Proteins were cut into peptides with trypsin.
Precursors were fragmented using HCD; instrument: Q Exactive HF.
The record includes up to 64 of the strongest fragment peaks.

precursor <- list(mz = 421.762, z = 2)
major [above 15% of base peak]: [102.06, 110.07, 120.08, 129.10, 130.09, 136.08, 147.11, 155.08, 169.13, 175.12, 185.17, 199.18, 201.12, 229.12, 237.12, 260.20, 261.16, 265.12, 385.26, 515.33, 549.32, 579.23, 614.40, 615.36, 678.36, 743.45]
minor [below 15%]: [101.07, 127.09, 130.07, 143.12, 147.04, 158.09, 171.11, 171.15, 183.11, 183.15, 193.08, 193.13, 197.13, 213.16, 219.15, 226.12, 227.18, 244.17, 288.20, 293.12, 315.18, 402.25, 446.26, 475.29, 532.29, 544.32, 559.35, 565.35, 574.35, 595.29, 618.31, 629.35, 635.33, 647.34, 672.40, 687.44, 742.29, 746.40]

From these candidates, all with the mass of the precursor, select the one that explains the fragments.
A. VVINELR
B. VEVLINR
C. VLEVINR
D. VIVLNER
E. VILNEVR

Option B. How many b and y ions match? 3 for A, 6 for B, 4 for C, 3 for D and 3 for E.

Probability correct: 98%
Interpreted peaks: 201.12 is a2, 175.12 is y1, 614.40 is y5, 229.12 is b2, 515.33 is y4, 743.45 is y6, 102.06 is imm E, 402.25 is y3, 158.09 is y1-NH3